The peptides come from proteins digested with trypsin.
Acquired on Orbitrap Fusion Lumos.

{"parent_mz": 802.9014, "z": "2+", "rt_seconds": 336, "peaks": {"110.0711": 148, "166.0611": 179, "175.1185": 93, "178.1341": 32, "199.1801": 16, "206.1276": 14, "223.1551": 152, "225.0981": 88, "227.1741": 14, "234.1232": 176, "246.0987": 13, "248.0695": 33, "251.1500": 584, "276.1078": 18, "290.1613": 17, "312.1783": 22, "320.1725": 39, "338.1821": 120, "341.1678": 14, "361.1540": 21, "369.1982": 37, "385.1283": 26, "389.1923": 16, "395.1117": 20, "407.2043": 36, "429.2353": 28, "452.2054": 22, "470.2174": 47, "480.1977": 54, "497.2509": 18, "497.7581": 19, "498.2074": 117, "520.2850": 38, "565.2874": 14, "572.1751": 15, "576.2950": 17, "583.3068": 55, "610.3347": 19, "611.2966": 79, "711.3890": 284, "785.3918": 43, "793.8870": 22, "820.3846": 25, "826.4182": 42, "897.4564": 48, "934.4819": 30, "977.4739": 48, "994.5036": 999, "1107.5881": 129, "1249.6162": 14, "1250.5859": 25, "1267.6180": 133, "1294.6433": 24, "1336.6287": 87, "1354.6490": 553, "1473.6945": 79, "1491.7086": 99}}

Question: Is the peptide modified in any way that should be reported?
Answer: The answer is yes: carbamidomethylation on C4.

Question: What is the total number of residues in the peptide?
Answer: A total of 14 residues.

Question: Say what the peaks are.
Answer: 175.1185 (y1 +R), 312.1783 (y2 +H), 369.1982 (y3 +G), 497.2509 (y4 +Q), 610.3347 (y5 +L), 711.3890 (y6 +T), 826.4182 (y7 +D), 897.4564 (y8 +A), 994.5036 (y9 +P), 497.7581 (y9++), 1107.5881 (y10 +L), 1267.6180 (y11 +C[+57.0215]), 1354.6490 (y12 +S), 1491.7086 (y13 +H), 251.1500 (b2 +LH), 338.1821 (b3 +S), 498.2074 (b4 +C[+57.0215]), 611.2966 (b5 +L), 977.4739 (y9-NH3), 1249.6162 (y11-H2O), 1250.5859 (y11-NH3), 1336.6287 (y12-H2O), 1473.6945 (y13-H2O), 320.1725 (b3-H2O), 480.1977 (b4-H2O), 223.1551 (a2), 470.2174 (a4), 793.8870 (precursor-H2O++), 225.0981 (int(HS)), 248.0695 (int(SC[+57.0215])), 361.1540 (int(SC[+57.0215]L)), 385.1283 (int(HSC[+57.0215])), 110.0711 (immonium H)

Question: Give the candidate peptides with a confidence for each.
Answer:
- LHSC[+57.0215]LPADTLQGHR, high, 99%